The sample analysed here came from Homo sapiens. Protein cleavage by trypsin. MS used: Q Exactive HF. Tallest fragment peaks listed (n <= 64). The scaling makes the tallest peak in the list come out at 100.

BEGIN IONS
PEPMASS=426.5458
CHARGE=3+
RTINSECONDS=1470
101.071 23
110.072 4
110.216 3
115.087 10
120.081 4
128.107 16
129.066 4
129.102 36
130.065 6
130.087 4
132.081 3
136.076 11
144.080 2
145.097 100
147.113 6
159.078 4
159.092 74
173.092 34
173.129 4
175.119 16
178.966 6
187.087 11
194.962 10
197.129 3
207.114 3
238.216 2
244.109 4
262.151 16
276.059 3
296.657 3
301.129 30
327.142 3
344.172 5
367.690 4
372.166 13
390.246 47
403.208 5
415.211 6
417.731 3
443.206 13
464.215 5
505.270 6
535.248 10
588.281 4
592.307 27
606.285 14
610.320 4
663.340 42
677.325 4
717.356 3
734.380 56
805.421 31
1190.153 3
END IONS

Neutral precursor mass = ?
By the relation M = (m/z − 1.00728) × 3, M is 1276.616 Da.

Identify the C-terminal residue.
K = lysine.

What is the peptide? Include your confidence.
TAGGWAAASDSRK
ID confidence: 99%
Other contenders: n/a

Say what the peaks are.
101.071 [internal AG-CO] | 129.066 [internal AG] | 129.102 [y_1-H2O] | 130.087 [y_1-NH3] | 145.097 [a_2] | 147.113 [y_1] | 159.078 [internal AS] | 159.092 [imm. W] | 173.092 [b_2] | 244.109 [internal GW] | 296.657 [y_5++] | 301.129 [internal GGW] | 367.690 [y_7++] | 372.166 [internal AGGW] | 390.246 [y_3] | 403.208 [y_8++] | 505.270 [y_4] | 592.307 [y_5] | 663.340 [y_6] | 717.356 [y_7-NH3] | 734.380 [y_7] | 805.421 [y_8]

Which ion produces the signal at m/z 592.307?
m/z: 592.307 | Ion: y_5 | Description: the last 5 residues (SDSRK), charge 1+

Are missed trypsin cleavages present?
Yes; the enzyme missed 1, after R12.

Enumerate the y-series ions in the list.
y1, y3, y4, y5, y6, y7 and y8.